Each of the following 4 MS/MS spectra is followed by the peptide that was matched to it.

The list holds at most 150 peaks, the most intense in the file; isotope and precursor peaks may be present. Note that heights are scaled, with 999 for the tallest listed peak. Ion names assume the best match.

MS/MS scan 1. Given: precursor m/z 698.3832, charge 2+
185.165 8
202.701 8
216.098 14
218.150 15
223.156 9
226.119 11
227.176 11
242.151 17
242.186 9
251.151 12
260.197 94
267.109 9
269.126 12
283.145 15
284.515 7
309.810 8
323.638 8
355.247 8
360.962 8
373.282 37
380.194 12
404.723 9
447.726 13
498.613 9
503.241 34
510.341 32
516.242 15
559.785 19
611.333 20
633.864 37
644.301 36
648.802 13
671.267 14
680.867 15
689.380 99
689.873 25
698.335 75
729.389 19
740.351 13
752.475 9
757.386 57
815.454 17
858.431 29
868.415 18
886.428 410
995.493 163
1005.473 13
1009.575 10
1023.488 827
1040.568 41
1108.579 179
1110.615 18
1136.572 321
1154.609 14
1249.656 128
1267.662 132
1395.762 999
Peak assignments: y2 +LK = 260.197, y3 +I = 373.282, y4 +H = 510.341, y6 +IE = 752.475, y8 +EQ = 1009.575, y9 +T = 1110.615, y10++ +R = 633.864, b4 = 516.242, b5 +Q = 644.301, b6 +I = 757.386, b7 +E = 886.428, b8 +H = 1023.488, b9 +I = 1136.572, b10 +L = 1249.656, y2-H2O = 242.186, b2-NH3 = 269.126, b7-H2O = 868.415, b8-H2O = 1005.473, b8-H2O++ = 503.241, b9-H2O++ = 559.785, a6 = 729.389, a7 = 858.431, a8 = 995.493, a9 = 1108.579, precursor-H2O++ = 689.380, precursor = 1395.762, internal-HI-CO = 223.156, internal-IL = 227.176, internal-QI = 242.151, internal-HI = 251.151, internal-EH = 267.109, internal-IEH = 380.194
Best candidate: ERTEQIEHILK - almost certain
Share of listed intensity explained: 88% | Bonds covered: 10 of 10 | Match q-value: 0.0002 | Protein match: Acetyl-CoA carboxylase (ACC1, Q00955) | Residues: 1039-1049

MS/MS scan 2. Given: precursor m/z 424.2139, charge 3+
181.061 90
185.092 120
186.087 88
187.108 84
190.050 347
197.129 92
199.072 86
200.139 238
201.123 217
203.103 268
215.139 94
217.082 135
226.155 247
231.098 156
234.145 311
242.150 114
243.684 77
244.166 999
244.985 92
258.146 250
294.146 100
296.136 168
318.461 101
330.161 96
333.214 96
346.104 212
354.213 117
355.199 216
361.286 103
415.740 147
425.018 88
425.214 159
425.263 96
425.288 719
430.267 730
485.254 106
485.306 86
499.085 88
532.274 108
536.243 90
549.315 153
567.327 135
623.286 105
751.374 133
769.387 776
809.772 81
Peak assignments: y2 +SK = 234.145, y3 +V = 333.214, y4 +P = 430.267, y5 +H = 567.327, y7 +SD = 769.387, y9++ +SI = 485.254, y5-H2O = 549.315, y7-H2O = 751.374
Best candidate: ATESISDHPVSK - almost certain
Share of listed intensity explained: 27% | Bonds covered: 6 of 11 | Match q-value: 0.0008 | Protein match: Copper-transporting ATPase (CCC2, P38995) | Residues: 663-674

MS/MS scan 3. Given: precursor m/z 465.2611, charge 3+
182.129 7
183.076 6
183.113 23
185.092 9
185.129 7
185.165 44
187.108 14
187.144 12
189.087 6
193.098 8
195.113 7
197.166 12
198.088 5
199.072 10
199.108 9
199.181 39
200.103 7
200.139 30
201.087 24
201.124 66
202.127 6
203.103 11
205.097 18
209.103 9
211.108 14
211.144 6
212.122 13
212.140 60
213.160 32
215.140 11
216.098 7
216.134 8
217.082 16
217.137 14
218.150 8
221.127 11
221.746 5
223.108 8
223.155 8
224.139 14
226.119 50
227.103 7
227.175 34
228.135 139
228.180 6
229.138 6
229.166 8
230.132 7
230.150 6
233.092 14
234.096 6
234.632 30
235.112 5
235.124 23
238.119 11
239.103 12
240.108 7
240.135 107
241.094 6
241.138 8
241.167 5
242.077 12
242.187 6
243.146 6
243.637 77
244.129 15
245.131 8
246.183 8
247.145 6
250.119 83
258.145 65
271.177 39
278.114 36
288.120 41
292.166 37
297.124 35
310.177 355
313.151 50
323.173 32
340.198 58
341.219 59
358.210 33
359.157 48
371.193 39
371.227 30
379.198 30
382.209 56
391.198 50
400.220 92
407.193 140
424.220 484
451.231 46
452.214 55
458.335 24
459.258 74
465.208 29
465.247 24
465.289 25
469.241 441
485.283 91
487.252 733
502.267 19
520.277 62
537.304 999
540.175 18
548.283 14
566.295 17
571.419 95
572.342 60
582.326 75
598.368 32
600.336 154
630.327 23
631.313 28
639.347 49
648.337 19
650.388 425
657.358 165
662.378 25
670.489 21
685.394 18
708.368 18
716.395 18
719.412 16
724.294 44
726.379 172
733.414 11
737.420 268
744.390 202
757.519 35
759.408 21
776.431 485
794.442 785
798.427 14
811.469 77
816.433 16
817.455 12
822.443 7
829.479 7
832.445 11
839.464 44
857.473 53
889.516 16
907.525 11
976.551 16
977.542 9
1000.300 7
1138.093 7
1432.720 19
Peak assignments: y2 +YK = 310.177, y3 +N = 424.220, y4 +L = 537.304, y5 +L = 650.388, y6 +S = 737.420, y7 +G = 794.442, y8 +L = 907.525, b2 +KA = 200.139, b3 +A = 271.177, b4 +E = 400.220, b5 +S = 487.252, b5++ = 244.129, b6 +L = 600.336, b7 +G = 657.358, b8 +S = 744.390, b9 +L = 857.473, y2-H2O = 292.166, y3-NH3 = 407.193, y4-NH3 = 520.277, y6-H2O = 719.412, y7-H2O = 776.431, y8-H2O = 889.516, y9-H2O = 976.551, b2-H2O = 182.129, b2-NH3 = 183.113, b4-H2O = 382.209, b5-H2O = 469.241, b5-H2O++ = 235.124, b6-H2O = 582.326, b7-H2O = 639.347, b8-H2O = 726.379, b9-H2O = 839.464, a6 = 572.342, a8 = 716.395, a9 = 829.479, precursor-H2O+++ = 459.258, internal-AE-H2O = 183.076, internal-ES-CO = 189.087, internal-ES-H2O = 199.072, internal-LL-CO = 199.181, internal-AE = 201.087, internal-SL = 201.124, internal-ES = 217.082, internal-LL = 227.175, internal-LN = 228.135, internal-SLG-H2O = 240.135, internal-NY-CO = 250.119, internal-SLG = 258.145, internal-NY = 278.114, internal-AES = 288.120, internal-LLN = 341.219, internal-AAES = 359.157, internal-LGSL = 371.227, internal-LNY = 391.198, internal-SL 13C = 202.127, internal-LL 13C = 228.180, internal-LN 13C = 229.138, internal-SLG-H2O 13C = 241.138
Best candidate: KAAESLGSLLNYK - almost certain
Share of listed intensity explained: 80% | Bonds covered: 10 of 12 | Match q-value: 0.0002 | Protein match: Urea amidolyase (DUR1,2, P32528) | Residues: 887-899

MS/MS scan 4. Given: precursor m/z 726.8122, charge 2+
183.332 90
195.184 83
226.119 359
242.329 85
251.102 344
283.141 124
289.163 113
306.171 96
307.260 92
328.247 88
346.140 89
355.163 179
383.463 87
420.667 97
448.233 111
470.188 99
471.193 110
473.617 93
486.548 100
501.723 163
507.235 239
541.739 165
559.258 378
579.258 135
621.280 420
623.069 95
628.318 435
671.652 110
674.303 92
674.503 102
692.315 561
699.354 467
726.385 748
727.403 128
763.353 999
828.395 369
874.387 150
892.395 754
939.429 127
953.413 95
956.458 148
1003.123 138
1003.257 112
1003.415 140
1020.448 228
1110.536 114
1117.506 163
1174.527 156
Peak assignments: y2 +NR = 289.163, y4 +AM[Oxidation] = 507.235, y5 +N = 621.280, y6 +A = 692.315, y7 +A = 763.353, y8 +E = 892.395, y9 +Q = 1020.448, y10 +P = 1117.506, y10++ = 559.258, y11 +G = 1174.527, y6-CH4SO = 628.318, y7-CH4SO = 699.354, y8-CH4SO = 828.395, y8-H2O = 874.387, y9-CH4SO = 956.458, y9-H2O++ = 501.723, y11-CH4SO = 1110.536, y11-NH3++ = 579.258, a2 = 251.102, internal-PQ = 226.119, internal-GPQ = 283.141, internal-PQE = 355.163
Best candidate: DYGPQEAANAM[Oxidation]NR - almost certain
Share of listed intensity explained: 67% | Bonds covered: 9 of 12 | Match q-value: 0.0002 | Protein match: DNA-directed RNA polymerase III subunit RPC1 (RPO31, P04051) | Residues: 684-696

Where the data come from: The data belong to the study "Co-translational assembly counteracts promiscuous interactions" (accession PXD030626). The sample was sourced from Saccharomyces cerevisiae. The sample was digested using trypsin. The instrument was Orbitrap Fusion Lumos. Where isotope peaks gave a fragment's charge, it was converted to its singly charged m/z.